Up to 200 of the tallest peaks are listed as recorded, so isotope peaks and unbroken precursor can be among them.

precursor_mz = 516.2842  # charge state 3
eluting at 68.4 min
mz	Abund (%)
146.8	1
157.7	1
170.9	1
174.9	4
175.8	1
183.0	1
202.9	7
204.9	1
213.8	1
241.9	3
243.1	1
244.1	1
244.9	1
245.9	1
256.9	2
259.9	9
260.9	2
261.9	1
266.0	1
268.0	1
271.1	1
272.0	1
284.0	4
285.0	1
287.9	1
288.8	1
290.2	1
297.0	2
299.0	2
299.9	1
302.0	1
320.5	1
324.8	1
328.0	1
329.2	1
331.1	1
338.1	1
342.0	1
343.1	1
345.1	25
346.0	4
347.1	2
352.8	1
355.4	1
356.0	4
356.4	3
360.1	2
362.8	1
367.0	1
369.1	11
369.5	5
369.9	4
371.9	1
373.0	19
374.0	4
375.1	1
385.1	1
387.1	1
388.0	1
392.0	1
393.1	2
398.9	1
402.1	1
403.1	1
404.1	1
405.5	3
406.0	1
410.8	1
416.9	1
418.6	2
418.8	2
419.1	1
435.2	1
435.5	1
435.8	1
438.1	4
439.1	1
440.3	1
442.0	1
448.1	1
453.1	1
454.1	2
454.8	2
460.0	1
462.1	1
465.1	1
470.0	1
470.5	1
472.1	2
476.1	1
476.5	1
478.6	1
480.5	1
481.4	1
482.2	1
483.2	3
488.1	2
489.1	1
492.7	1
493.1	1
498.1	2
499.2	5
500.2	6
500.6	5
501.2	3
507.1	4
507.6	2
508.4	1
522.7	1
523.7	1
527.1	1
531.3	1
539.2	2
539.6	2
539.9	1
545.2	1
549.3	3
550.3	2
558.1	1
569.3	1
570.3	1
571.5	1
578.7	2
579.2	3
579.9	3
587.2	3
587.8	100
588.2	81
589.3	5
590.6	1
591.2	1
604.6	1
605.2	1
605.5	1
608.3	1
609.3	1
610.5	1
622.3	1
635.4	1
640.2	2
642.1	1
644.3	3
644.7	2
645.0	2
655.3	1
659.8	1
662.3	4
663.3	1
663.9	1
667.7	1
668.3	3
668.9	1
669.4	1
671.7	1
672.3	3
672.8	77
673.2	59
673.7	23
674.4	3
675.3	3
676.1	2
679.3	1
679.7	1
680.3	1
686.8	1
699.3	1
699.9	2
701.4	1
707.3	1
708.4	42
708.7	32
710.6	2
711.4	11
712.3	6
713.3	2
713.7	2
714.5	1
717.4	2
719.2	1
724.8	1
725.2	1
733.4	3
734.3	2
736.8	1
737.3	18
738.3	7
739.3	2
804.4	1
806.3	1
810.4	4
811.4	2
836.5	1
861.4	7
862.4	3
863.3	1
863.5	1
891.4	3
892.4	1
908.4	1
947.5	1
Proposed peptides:
1. MAGLPGIAVPAGLDHK [99%]
Chemical formula: C69H115N19O19S
Bonds covered: 8 of 15
Termini: one end was not made by the enzyme
Order not fixed by the main ion series: G6-A8, P10-D14, H15-K16
Peak annotations:
ion	m/z
y12++	587.8
y14++	672.8
y15++	708.4
a4	345.1
b4	373.0
y7	737.3
y7++	369.1
b8	711.4
b3	259.9
y7 isotope	738.3
b2	202.9
b8 isotope	712.3
a2	174.9
b9	810.4
y2	284.0
b4 isotope	374.0
y13++	644.3
y11++	539.2
y8++	418.6
b9 isotope	811.4

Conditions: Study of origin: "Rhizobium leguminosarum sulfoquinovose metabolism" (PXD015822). Sample species: Rhizobium cf. leguminosarum. Sample conditions: material: whole cell lysate; treatment: sulfoquinovose. Proteins were subjected to digestion with trypsin. Instrument: LTQ Orbitrap Elite; fragmentation: CID. The fragment scans are low resolution (about ±0.5 m/z).